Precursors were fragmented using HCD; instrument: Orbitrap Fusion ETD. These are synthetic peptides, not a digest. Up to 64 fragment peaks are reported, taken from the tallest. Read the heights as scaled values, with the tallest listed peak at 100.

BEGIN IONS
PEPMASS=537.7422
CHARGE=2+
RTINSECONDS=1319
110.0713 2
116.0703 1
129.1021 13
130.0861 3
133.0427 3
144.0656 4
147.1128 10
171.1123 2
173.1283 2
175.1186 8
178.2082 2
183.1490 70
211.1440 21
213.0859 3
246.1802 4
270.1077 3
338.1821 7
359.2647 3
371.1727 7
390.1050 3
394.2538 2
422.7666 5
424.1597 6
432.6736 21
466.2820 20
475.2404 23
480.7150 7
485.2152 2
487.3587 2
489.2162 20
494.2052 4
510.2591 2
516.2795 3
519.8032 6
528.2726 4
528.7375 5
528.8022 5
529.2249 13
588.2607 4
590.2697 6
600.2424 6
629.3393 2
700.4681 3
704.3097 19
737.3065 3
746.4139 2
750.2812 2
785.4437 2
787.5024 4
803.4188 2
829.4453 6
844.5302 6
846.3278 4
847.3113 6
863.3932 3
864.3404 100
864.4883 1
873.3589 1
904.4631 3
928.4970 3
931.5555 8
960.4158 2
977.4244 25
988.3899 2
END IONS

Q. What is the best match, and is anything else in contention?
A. PIC[+57.0215]NDHYR
Assignment confidence: 0.99

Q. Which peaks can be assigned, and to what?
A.
- y6, 864.3404
- a2, 183.1490
- y7, 977.4244
- y3, 475.2404
- y6++, 432.6736
- b2, 211.1440
- y7++, 489.2162
- y5, 704.3097
- precursor-NH3++, 529.2249
- y1, 175.1186
- y2, 338.1821
- b3, 371.1727
- y6-NH3, 847.3113
- y4, 590.2697
- b5, 600.2424
- y6-NH3++, 424.1597
- precursor-H2O++, 528.7375
- y6-H2O, 846.3278
- b6, 737.3065
- imm(C(cam)), 133.0427
- internal C[+57.0215]ND, 390.1050
- b4, 485.2152
- imm(H), 110.0713

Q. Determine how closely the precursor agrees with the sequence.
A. The expected m/z is 537.7429, making the error -1.3 ppm.

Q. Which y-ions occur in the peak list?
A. y1, y2, y3, y4, y5, y6 and y7.

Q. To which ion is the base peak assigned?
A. m/z 864.3404 corresponds to y6, i.e. the last 6 residues (CNDHYR), charge 1+.

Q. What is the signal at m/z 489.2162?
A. mz=489.2162; ion=y7++; description=the last 7 residues (ICNDHYR), charge 2+